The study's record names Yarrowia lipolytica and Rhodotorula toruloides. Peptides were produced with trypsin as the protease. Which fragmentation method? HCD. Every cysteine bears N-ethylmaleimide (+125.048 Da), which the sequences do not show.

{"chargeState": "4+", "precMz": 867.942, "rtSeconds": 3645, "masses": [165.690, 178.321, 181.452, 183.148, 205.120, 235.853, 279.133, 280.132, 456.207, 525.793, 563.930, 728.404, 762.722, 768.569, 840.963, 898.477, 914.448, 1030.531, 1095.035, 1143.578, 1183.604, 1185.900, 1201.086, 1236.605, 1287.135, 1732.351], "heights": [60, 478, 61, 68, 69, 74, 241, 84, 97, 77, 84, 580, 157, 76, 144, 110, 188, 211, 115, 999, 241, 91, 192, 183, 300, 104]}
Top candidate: RSVSLGQPATADPETYDLYAHAQREPVELVR
Confidence in the match: 90%
PTMs: none
Monoisotopic mass: 3467.7433 Da
Backbone bonds with an ion: 7 of 30
Order not shown by the fragments: R1-Q7, P8-A9, T10-A11, P13-E14, T15-Y16, L18-R31
Peak labels:
ion	m/z
y19^2+	1143.578
b7	728.404
y22^2+	1287.135
b12	1183.604
y17^2+	1030.531
y20^2+	1201.086
y24^3+	914.448
y19^3+	762.722
y14^2+	840.963
y15^2+	898.477
int. PATAD	456.207
b11-H2O^2+	525.793